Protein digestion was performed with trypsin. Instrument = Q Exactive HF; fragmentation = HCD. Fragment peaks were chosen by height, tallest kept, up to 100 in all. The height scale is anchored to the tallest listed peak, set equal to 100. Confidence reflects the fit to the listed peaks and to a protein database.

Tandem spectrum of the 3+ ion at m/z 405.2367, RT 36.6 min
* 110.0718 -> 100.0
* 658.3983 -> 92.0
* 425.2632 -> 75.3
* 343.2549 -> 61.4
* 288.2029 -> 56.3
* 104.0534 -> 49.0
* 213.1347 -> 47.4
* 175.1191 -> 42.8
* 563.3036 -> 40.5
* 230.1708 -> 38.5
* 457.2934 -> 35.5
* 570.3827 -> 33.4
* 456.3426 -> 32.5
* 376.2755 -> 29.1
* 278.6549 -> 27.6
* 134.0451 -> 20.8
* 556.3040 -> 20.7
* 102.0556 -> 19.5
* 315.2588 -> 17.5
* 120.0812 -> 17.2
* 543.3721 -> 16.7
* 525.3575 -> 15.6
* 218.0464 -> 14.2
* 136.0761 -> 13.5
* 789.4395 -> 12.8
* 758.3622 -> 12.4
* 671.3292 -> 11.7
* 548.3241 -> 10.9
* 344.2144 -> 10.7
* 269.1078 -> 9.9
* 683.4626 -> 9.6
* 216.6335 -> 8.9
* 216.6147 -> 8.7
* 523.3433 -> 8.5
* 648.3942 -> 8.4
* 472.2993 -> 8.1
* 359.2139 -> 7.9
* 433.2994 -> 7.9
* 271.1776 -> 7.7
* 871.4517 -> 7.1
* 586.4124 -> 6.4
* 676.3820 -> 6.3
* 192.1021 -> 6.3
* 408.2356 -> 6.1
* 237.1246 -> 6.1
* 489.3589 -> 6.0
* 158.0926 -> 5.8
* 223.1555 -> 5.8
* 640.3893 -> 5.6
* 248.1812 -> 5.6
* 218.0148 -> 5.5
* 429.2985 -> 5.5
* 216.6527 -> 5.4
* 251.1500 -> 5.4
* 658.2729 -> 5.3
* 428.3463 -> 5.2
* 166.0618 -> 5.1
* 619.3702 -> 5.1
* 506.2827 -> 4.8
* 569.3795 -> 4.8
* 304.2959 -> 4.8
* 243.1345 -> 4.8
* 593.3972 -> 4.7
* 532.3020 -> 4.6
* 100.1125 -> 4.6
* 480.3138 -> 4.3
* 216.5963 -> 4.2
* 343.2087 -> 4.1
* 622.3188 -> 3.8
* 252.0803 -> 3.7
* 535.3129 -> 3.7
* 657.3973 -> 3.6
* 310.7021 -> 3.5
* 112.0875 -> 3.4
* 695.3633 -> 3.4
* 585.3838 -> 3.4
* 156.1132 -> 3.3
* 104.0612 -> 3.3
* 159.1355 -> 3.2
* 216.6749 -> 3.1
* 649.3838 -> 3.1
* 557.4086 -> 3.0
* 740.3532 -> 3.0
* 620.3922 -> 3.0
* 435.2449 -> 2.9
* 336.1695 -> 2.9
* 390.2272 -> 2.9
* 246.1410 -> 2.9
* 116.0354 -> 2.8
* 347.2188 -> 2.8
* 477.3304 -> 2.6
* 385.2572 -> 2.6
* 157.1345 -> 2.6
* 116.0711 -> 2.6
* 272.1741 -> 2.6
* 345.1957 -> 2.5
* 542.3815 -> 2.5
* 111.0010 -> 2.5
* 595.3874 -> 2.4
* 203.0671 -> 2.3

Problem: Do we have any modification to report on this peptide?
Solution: The answer is yes: a TMT 6/10/11-plex tag on the N-terminus.

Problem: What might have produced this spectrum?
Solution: [TMT6plex]-ILSDMHLR 99%

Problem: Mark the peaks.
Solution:
110.0718	imm H
658.3983	b(4)
425.2632	y(3)
343.2549	b(1)
288.2029	y(2)
104.0534	imm M
213.1347	y(3)(2+)
175.1191	y(1)
230.1708	whole tag
456.3426	b(2)
278.6549	y(4)(2+)
556.3040	y(4)
315.2588	a(1)
543.3721	b(3)
525.3575	b(3)-H2O
789.4395	b(5)
758.3622	y(6)
671.3292	y(5)
269.1078	int(MH)
271.1776	y(2)-NH3
871.4517	y(7)
408.2356	y(3)-NH3
158.0926	y(1)-NH3
223.1555	int(HL-CO)
640.3893	b(4)-H2O
251.1500	int(HL)
428.3463	a(2)
112.0875	imm R-NH3
740.3532	y(6)-H2O
336.1695	y(5)(2+)
203.0671	int(SD)

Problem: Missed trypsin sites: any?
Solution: Missed sites: 0.

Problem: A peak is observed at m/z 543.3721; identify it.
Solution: Assignment for m/z 543.3721: b(3), i.e. the first 3 residues (ILS), charge 1+.

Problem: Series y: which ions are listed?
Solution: y1, y2, y3, y4, y5, y6 and y7.